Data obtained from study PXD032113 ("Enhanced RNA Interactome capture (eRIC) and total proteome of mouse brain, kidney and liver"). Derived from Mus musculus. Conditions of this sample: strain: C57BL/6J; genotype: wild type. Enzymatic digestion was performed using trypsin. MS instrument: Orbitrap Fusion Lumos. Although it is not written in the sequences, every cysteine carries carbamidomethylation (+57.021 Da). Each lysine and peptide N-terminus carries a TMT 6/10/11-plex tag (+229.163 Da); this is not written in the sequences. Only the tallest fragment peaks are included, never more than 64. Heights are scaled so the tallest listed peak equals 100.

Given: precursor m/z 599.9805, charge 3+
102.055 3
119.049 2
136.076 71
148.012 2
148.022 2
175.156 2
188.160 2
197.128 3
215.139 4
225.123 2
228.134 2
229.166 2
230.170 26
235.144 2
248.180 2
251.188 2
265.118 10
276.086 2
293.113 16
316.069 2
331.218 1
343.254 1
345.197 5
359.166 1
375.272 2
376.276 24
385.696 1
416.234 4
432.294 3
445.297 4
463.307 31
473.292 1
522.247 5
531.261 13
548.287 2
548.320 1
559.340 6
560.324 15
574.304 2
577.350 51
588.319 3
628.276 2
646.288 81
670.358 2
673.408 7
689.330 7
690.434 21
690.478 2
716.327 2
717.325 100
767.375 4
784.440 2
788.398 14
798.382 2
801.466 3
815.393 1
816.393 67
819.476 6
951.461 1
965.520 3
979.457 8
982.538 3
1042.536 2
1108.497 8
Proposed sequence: DADDAVYELNSK
Assignment confidence: 99%
Mods: only the fixed ones
Elemental formula: C72[13C]8H126N16[15N]2O28
Precursor mass error: -0.1 ppm
Share of listed intensity explained: 90%
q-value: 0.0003
From protein: Serine/arginine-rich splicing factor 6 (Srsf6, Q3TWW8)
Residues: 47-58
Stretches of unproven order: none
Identified fragments: {"717.325": "b5", "646.288": "b4", "136.076": "imm(Y)", "816.393": "b6", "577.350": "y3", "463.307": "y2", "230.170": "intact tag", "376.276": "y1", "690.434": "y4", "293.113": "int. YE", "560.324": "y3-NH3", "788.398": "a6", "531.261": "b3", "265.118": "int. YE-CO", "979.457": "b7", "1108.497": "b8", "673.408": "y4-NH3", "689.330": "a5", "819.476": "y5", "559.340": "y3-H2O", "345.197": "b1", "445.297": "y2-H2O", "416.234": "b2", "102.055": "imm(E)", "982.538": "y6", "801.466": "y5-H2O", "965.520": "y6-NH3", "798.382": "b6-H2O", "628.276": "b4-H2O", "228.134": "int. LN", "951.461": "a7"}